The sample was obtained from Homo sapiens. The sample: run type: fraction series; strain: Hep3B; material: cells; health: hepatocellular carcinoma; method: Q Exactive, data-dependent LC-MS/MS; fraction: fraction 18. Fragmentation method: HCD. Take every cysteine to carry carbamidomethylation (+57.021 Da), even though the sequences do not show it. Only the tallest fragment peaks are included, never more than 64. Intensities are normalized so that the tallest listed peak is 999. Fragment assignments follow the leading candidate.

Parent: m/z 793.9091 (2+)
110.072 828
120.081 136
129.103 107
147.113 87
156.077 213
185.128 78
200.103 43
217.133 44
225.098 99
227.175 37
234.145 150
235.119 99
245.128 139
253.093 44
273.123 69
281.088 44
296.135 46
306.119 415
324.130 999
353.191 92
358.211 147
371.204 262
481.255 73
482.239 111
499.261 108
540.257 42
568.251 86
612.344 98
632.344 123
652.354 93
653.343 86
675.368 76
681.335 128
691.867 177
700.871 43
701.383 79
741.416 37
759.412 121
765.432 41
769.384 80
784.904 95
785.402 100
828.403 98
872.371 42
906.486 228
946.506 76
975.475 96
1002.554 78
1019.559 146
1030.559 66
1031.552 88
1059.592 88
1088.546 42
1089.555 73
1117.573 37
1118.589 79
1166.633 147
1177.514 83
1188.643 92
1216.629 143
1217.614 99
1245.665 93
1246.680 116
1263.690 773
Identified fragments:
147.113: y1 +K
234.145: y2 +S
371.204: y3 +H
499.261: y4 +Q
612.344: y5 +I
759.412: y6 +F
906.486: y7 +F
1019.559: y8 +L
1166.633: y9 +F
1263.690: y10 +P
632.344: y10 2+
700.871: y11 2+ +H
324.130: b3 +ADH
568.251: b5 +PF
681.335: b6 +L
828.403: b7 +F
975.475: b8 +F
1088.546: b9 +I
129.103: y1-H2O
353.191: y3-H2O
481.255: y4-H2O
482.239: y4-NH3
1245.665: y10-H2O
691.867: y11-H2O 2+
306.119: b3-H2O
296.135: a3
540.257: a5
653.343: a6
784.904: parent-H2O 2+
785.402: parent-NH3 2+
217.133: internal PF-CO
225.098: internal HS
235.119: internal HP
245.128: internal PF
253.093: internal DH
358.211: internal PFL
765.432: internal PFLFFI
110.072: H immonium
120.081: F immonium
Ranking:
1. ADHPFLFFIQHSK 0.99
Mods: none; Mass error: -0.3 ppm; Bonds covered: 11 of 12; Species: Homo sapiens; Observed mass: 1585.804 Da